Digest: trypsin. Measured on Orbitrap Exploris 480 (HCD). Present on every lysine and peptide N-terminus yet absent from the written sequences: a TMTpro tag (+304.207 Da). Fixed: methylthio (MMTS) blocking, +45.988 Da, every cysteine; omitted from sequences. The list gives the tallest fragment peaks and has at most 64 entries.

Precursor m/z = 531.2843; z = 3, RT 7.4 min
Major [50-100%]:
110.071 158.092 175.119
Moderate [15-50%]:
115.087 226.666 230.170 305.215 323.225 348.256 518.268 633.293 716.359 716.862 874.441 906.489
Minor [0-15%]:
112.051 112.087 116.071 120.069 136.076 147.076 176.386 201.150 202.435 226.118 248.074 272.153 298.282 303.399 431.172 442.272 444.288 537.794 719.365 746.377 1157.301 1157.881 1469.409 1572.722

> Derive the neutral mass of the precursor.
Applying (m/z − 1.00728) × 3 yields 1590.831 Da.

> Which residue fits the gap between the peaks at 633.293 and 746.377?
The gap equals 113.084 and corresponds to leucine or isoleucine (L/I), which has a residue mass of 113.084.

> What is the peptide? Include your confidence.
{"RQEQIDNQTR": 0.99}

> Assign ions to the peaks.
112.087 = imm(R-NH3); 158.092 = y1-NH3; 175.119 = y1; 305.215 = cleaved tag; 518.268 = y4; 537.794 = b6^2+; 633.293 = y5; 746.377 = y6; 874.441 = y7

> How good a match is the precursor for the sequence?
The calculated value is m/z 531.2872, and the resulting error is -5.5 ppm.

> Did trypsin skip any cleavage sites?
1: after R1.

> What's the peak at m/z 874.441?
The peak at m/z 874.441 is y7: the last 7 residues (QIDNQTR), charge 1+.

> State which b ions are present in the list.
b6.